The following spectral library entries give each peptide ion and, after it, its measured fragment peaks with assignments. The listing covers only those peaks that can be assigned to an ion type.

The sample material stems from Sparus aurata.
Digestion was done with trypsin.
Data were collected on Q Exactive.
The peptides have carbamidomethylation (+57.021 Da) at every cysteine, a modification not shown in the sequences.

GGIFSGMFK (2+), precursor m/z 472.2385
84.081|102 [imm. K-NH3]
86.096|1000 [imm. L/I]
87.055|19 [a2]
104.053|35 [imm. M]
115.050|15 [b2]
120.080|183 [imm. F]
129.102|109 [y1-H2O]
130.086|38 [y1-NH3]
143.117|35 [int(GI-CO)]
147.112|76 [y1]
171.112|18 [int(GI)]
200.138|39 [a3]
228.133|56 [b3]
276.100|12 [int(SGM)]
276.169|15 [y2-H2O]
292.128|17 [int(FSG)]
294.179|57 [y2]
423.168|14 [int(FSGM)]
482.242|27 [y4]
569.272|87 [y5]
716.338|108 [y6]
Confidence: 99%